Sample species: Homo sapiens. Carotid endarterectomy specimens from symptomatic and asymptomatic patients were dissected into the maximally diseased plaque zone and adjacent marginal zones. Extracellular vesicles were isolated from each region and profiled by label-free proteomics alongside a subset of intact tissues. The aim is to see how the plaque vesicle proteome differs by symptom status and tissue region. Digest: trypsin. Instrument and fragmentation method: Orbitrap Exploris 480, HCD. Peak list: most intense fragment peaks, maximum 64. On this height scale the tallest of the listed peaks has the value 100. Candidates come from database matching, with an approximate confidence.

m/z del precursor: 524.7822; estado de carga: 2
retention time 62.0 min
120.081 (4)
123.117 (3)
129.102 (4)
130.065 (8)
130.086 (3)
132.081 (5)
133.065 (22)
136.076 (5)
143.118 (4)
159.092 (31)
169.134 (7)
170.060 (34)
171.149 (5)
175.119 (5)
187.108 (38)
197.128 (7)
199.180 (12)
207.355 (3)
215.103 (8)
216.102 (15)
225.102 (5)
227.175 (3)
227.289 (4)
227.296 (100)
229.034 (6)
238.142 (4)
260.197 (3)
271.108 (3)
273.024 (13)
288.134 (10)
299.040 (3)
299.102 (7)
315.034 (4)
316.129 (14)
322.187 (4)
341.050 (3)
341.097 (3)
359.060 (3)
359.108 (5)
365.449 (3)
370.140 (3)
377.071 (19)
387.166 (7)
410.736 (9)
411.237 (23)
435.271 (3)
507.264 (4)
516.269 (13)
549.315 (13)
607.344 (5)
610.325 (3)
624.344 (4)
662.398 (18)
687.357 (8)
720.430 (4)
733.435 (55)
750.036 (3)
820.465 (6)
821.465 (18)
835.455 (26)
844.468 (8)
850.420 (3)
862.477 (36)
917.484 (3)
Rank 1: WEAINIFR
Chance of being right: 0.99
Mods: none; Calculated mass: 1047.5502 Da; Error: -0.3 ppm; Share of listed intensity explained: 31%; Bonds covered: 7 of 7; Neutral mass: 1047.550 Da; Residues whose order the peaks leave open: none
Annotated peaks:
120.081 (4) imm(F)
123.117 (3) ?
129.102 (4) ?
130.065 (8) ?
130.086 (3) ?
132.081 (5) ?
133.065 (22) ?
136.076 (5) ?
143.118 (4) ?
159.092 (31) imm(W)
169.134 (7) ?
170.060 (34) ?
171.149 (5) ?
175.119 (5) y(1)+
187.108 (38) ?
197.128 (7) ?
199.180 (12) ?
207.355 (3) ?
215.103 (8) ?
216.102 (15) ?
225.102 (5) ?
227.175 (3) ?
227.289 (4) ?
227.296 (100) ?
229.034 (6) ?
238.142 (4) ?
260.197 (3) ?
271.108 (3) ?
273.024 (13) ?
288.134 (10) a(2)+
299.040 (3) ?
299.102 (7) ?
315.034 (4) ?
316.129 (14) b(2)+
322.187 (4) y(2)+
341.050 (3) ?
341.097 (3) ?
359.060 (3) ?
359.108 (5) ?
365.449 (3) ?
370.140 (3) ?
377.071 (19) ?
387.166 (7) b(3)+
410.736 (9) ?
411.237 (23) ?
435.271 (3) y(3)+
507.264 (4) ?
516.269 (13) precursor-NH3++
549.315 (13) y(4)+
607.344 (5) ?
610.325 (3) ?
624.344 (4) ?
662.398 (18) y(5)+
687.357 (8) ?
720.430 (4) ?
733.435 (55) y(6)+
750.036 (3) ?
820.465 (6) ?
821.465 (18) ?
835.455 (26) ?
844.468 (8) y(7)-H2O+
850.420 (3) ?
862.477 (36) y(7)+
917.484 (3) ?